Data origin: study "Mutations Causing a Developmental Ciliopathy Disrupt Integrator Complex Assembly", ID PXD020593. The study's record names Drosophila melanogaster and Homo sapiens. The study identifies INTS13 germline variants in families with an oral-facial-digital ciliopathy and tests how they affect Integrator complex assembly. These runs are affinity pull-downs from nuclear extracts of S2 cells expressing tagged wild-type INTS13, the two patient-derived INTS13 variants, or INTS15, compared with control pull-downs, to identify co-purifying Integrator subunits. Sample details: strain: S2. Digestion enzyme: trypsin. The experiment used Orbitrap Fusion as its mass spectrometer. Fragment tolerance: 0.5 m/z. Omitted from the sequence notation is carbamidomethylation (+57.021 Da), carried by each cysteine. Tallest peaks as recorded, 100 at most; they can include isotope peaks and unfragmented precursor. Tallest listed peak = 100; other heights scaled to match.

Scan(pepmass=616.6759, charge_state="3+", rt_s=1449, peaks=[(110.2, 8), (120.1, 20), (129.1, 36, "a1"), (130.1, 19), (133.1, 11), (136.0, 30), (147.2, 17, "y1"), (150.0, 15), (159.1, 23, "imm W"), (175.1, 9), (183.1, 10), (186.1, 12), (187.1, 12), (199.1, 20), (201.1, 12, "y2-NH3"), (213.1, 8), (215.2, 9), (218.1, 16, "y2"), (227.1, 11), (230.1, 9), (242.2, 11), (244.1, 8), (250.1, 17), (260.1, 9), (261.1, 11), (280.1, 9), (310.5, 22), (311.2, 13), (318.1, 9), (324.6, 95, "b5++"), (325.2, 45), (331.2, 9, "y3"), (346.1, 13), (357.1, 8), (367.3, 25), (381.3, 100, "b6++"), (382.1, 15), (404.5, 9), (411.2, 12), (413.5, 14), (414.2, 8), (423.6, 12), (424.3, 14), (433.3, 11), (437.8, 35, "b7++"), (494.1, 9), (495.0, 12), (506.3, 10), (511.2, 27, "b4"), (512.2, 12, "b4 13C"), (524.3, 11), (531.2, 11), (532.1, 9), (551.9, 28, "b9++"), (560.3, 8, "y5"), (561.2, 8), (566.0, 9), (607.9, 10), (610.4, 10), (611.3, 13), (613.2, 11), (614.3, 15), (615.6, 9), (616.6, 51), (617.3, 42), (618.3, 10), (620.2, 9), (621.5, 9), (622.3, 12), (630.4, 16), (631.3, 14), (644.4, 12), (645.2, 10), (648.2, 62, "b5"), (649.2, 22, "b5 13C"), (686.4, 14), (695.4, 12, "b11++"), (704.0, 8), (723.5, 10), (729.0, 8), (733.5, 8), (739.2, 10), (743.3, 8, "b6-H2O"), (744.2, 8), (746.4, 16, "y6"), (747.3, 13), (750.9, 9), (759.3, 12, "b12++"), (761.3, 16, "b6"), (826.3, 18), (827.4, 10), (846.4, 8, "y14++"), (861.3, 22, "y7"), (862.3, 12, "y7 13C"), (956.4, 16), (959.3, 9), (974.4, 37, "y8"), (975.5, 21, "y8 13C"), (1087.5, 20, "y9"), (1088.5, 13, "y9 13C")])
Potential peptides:
1. RQPEHLILDWTQIAK (almost certain)
Mods: none
Calculated mass: 1847.0054 Da
Backbone bonds with an ion: 12 of 14
Neutral mass: 1847.006 Da